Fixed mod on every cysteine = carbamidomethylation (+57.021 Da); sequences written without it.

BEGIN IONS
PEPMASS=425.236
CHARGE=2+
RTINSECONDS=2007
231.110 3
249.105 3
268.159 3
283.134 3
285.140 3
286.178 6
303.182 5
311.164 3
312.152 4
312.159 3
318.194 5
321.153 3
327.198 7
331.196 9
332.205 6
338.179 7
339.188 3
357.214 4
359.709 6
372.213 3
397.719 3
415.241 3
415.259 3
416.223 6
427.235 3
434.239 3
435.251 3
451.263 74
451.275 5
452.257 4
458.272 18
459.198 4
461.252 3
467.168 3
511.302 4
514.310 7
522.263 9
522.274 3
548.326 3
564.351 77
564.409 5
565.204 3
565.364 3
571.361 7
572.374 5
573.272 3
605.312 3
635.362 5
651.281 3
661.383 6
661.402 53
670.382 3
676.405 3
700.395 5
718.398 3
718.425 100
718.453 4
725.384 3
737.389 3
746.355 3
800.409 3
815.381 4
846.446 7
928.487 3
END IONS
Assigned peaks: 321.153 is y2-NH3; 338.179 is y2; 359.709 is y6++; 416.223 is prec-H2O++; 434.239 is y3-NH3; 451.263 is y3; 564.351 is y4; 661.402 is y5; 718.425 is y6
Sequences that fit:
  MGPIIYR (firm)
Modifications: none | Elemental formula: C39H64N10O9S | Monoisotopic mass: 848.4578 Da | Matched intensity: 58% | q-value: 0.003 | Protein: Gelsolin-like domain-containing protein (NEF87_002567, A0ABY6HV93) | Organism: Candidatus Lokiarchaeum

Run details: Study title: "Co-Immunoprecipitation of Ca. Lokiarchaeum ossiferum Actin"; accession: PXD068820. Sample origin: Candidatus Lokiarchaeum ossiferum. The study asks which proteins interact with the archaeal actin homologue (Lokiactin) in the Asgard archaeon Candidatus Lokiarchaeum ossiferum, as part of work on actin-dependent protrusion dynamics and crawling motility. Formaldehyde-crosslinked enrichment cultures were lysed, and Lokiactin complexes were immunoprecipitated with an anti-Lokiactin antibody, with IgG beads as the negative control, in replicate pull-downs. Experimental condition: material: formaldehyde-crosslinked cell lysate; treatment: anti-Lokiactin antibody pull-down; extract: immunoprecipitation, on-bead digest. Cleaved with trypsin. Tandem mass spectra were obtained on timsTOF HT.